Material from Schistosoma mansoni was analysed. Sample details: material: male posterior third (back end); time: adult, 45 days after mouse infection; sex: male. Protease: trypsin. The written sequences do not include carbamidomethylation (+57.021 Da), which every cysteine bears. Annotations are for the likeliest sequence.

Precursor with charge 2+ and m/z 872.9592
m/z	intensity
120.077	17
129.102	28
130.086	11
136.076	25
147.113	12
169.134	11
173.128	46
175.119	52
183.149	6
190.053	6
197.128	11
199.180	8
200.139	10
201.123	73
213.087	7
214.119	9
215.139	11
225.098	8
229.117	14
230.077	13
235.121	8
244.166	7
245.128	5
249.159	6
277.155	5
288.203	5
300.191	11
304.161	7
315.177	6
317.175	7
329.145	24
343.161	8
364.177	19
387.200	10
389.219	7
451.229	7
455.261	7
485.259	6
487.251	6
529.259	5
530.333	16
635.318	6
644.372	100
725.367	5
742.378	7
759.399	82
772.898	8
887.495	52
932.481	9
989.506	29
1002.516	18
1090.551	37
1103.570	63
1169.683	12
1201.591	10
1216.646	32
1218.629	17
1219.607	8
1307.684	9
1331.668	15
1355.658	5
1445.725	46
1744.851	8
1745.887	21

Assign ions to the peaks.
175.119 -> y1 +R, 304.161 -> y2 +E, 530.333 -> y4 +LL, 644.372 -> y5 +N, 759.399 -> y6 +N[Deamidated], 887.495 -> y7 +K, 1002.516 -> y8 +D, 1103.570 -> y9 +T, 1216.646 -> y10 +L, 1331.668 -> y11 +D, 1445.725 -> y12 +N, 772.898 -> y13++ +V, 201.123 -> b2 +SL, 300.191 -> b3 +V, 529.259 -> b5 +ND, 742.378 -> y6-NH3, 173.128 -> a2, 197.128 -> int. LT-H2O, 214.119 -> int. VN, 215.139 -> int. LT, 229.117 -> int. DL, 230.077 -> int. ND, 329.145 -> int. VND, 343.161 -> int. NDL

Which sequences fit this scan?
SLVNDLTDKN[Deamidated]NLLER (confidence 0.95); alternatively SLVNDLTDKNN[Deamidated]LLER (confidence 0.05)